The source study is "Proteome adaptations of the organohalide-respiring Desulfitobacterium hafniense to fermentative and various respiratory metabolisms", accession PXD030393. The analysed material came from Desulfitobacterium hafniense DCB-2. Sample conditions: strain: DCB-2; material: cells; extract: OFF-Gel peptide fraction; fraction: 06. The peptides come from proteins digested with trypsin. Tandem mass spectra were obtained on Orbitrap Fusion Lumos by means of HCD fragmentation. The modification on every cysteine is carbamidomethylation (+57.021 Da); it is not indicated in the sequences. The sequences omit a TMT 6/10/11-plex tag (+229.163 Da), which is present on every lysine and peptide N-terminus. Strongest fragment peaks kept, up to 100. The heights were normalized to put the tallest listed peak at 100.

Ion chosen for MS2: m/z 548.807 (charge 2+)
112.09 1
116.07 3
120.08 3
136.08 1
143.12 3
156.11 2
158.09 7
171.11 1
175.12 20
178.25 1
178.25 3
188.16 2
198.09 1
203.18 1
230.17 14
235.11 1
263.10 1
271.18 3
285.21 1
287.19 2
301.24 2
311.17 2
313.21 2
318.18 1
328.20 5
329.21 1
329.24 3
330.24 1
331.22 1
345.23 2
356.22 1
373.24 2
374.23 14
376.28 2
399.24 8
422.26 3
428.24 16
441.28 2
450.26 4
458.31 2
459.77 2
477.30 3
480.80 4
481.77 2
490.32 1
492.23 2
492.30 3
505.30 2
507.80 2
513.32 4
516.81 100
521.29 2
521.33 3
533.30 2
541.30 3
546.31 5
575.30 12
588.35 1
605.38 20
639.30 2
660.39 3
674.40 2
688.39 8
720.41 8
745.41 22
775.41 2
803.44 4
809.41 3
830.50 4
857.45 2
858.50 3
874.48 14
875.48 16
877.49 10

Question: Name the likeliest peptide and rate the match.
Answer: M[+15.9949]DFLGLR (high)

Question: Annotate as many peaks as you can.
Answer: {"175.12": "y1", "345.23": "y3", "458.31": "y4", "605.38": "y5", "720.41": "y6", "492.23": "b2", "639.30": "b3", "809.41": "b5", "158.09": "y1-NH3", "271.18": "y2-NH3", "328.20": "y3-NH3", "441.28": "y4-NH3", "588.35": "y5-NH3", "428.24": "b2-CH4SO", "575.30": "b3-CH4SO", "688.39": "b4-CH4SO", "745.41": "b5-CH4SO", "858.50": "b6-CH4SO", "516.81": "precursor-CH4SO^2", "112.09": "immonium R-NH3", "120.08": "immonium F", "230.17": "tag ion"}

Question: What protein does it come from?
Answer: DNA polymerase III subunit alpha (Dhaf_2410, B8FTK4), residues 549 to 555.

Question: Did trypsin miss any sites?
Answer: There are none.

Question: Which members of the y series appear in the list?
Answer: y1, y3, y4, y5 and y6.

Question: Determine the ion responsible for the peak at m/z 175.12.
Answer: m/z 175.12 is due to y1, that is, the last residue (R), charge 1+.